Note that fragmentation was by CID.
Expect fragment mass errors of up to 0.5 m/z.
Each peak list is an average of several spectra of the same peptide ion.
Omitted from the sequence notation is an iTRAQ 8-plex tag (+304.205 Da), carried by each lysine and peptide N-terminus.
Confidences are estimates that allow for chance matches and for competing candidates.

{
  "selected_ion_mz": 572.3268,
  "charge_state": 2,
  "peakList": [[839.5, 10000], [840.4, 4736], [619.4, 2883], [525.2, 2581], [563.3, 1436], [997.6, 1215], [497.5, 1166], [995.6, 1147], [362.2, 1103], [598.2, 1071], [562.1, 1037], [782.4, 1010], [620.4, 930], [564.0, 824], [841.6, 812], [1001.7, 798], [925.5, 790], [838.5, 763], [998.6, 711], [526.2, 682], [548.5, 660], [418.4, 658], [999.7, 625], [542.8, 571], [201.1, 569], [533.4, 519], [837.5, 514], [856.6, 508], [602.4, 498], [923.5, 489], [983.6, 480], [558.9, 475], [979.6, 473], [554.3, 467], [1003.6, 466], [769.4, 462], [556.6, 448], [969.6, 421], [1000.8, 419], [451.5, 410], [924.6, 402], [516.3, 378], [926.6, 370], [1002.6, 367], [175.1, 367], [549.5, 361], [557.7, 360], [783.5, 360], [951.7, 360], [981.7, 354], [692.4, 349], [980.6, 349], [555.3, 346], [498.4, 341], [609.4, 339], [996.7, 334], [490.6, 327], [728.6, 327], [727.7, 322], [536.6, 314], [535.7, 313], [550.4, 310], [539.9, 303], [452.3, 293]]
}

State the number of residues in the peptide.
7 residues long.

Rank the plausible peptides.
GYPFSLR
Estimated probability: 95%

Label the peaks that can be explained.
y1	175.1
b1	362.2
a2	497.5
b2	525.2
b2 M+1	526.2
precursor-H2O++	563.3
y5-NH3	602.4
y5	619.4
y5 M+1	620.4
b4	769.4
y6	782.4
y6 M+1	783.5
b5-H2O	838.5
b5	856.6
b6	969.6

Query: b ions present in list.
b1, b2, b4, b5 and b6.